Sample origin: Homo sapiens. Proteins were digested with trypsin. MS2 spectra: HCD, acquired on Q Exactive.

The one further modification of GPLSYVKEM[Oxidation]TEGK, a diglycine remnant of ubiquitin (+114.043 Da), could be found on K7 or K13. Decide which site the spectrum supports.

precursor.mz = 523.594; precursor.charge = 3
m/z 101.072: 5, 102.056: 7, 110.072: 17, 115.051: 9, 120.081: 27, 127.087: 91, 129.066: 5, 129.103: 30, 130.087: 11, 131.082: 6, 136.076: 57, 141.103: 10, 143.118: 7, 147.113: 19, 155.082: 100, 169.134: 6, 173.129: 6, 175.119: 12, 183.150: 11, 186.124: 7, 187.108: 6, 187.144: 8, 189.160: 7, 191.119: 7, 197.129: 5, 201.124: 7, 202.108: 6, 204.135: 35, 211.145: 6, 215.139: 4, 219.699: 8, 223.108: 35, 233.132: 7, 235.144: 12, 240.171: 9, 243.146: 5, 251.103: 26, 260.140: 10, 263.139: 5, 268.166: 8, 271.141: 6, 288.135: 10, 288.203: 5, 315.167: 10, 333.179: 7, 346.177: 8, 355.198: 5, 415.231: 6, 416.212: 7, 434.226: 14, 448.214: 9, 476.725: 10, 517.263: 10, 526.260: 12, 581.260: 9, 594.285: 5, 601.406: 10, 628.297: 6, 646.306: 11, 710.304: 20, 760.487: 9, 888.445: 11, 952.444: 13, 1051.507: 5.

For y1 at 147.113, y2 at 204.135 and y6 at 710.304, K7 gives a match and placement on K13 gives none. K7 bears the modification, and the peptide is GPLSYVK[GG]EM[Oxidation]TEGK.

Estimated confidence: 0.99
What each peak is:
147.113,y1
204.135,y2
333.179,y3
434.226,y4
581.260,y5
710.304,y6
952.444,y7
476.725,y7^2+
1051.507,y8
526.260,y8^2+
155.082,b2
268.166,b3
355.198,b4
129.103,y1-H2O
130.087,y1-NH3
186.124,y2-H2O
187.108,y2-NH3
315.167,y3-H2O
416.212,y4-H2O
517.263,y5-CH4SO
646.306,y6-CH4SO
888.445,y7-CH4SO
127.087,a2
240.171,a3
173.129,int(LS-CO)
183.150,int(PL-CO)
201.124,int(LS)
211.145,int(PL)
223.108,int(SY-CO)
235.144,int(YV-CO)
251.103,int(SY)
263.139,int(YV)
102.056,imm E
136.076,imm Y